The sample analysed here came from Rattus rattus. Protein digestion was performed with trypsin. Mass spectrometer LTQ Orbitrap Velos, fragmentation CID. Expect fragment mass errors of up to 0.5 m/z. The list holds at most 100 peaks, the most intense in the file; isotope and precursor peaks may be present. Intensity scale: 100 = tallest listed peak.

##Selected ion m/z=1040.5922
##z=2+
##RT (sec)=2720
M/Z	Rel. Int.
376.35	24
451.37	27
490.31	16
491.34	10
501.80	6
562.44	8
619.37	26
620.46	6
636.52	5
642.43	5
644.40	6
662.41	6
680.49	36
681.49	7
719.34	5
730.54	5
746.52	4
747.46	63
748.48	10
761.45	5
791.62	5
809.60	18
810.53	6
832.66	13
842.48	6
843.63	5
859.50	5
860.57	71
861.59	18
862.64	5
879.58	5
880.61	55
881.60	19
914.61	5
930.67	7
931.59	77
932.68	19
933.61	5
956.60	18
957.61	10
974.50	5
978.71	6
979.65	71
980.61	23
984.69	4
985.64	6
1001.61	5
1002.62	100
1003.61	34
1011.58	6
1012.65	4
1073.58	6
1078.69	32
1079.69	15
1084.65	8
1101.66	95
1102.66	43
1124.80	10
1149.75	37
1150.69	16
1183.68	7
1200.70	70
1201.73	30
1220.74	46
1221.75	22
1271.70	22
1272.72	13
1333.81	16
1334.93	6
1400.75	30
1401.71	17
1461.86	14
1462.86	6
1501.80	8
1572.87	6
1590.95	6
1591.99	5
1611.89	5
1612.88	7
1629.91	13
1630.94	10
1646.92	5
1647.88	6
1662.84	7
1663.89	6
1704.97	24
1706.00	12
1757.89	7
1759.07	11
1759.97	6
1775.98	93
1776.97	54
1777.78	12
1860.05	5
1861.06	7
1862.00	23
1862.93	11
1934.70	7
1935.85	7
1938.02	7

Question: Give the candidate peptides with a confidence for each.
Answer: (+304.21)-ANEQLAAVVAETQK(+304.21)
Estimated confidence: secure

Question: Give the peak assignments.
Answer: [(451.37, "y(1)+ +K(+304.21)"), (680.49, "y(3)+ +TQ"), (809.60, "y(4)+ +E"), (880.61, "y(5)+ +A"), (979.65, "y(6)+ +V"), (1078.69, "y(7)+ +V"), (1149.75, "y(8)+ +A"), (1220.74, "y(9)+ +A"), (1333.81, "y(10)+ +L"), (1461.86, "y(11)+ +Q"), (1590.95, "y(12)+ +E"), (1704.97, "y(13)+ +N"), (376.35, "b(1)+ +(+304.21)-A"), (490.31, "b(2)+ +N"), (619.37, "b(3)+ +E"), (747.46, "b(4)+ +Q"), (860.57, "b(5)+ +L"), (931.59, "b(6)+ +A"), (1002.62, "b(7)+ +A"), (1101.66, "b(8)+ +V"), (1200.70, "b(9)+ +V"), (1271.70, "b(10)+ +A"), (1400.75, "b(11)+ +E"), (1501.80, "b(12)+ +T"), (1629.91, "b(13)+ +Q"), (562.44, "y(2)-NH3+"), (662.41, "y(3)-H2O+"), (1572.87, "y(12)-H2O+"), (730.54, "b(4)-NH3+"), (842.48, "b(5)-H2O+"), (914.61, "b(6)-NH3+"), (984.69, "b(7)-H2O+"), (985.64, "b(7)-NH3+"), (1084.65, "b(8)-NH3+"), (1183.68, "b(9)-NH3+"), (1611.89, "b(13)-H2O+"), (1612.88, "b(13)-NH3+"), (832.66, "a(5)+"), (1073.58, "a(8)+"), (620.46, "b(3)+ M+1"), (681.49, "y(3)+ M+1"), (748.48, "b(4)+ M+1"), (810.53, "y(4)+ M+1"), (861.59, "b(5)+ M+1"), (881.60, "y(5)+ M+1"), (932.68, "b(6)+ M+1"), (980.61, "y(6)+ M+1"), (1003.61, "b(7)+ M+1"), (1079.69, "y(7)+ M+1"), (1102.66, "b(8)+ M+1"), (1150.69, "y(8)+ M+1"), (1201.73, "b(9)+ M+1"), (1221.75, "y(9)+ M+1"), (1272.72, "b(10)+ M+1"), (1334.93, "y(10)+ M+1"), (1401.71, "b(11)+ M+1"), (1462.86, "y(11)+ M+1"), (1591.99, "y(12)+ M+1"), (1630.94, "b(13)+ M+1"), (1706.00, "y(13)+ M+1")]

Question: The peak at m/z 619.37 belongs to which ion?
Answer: The ion at m/z 619.37 is b(3)+, corresponding to the first 3 residues (ANE), charge 1+.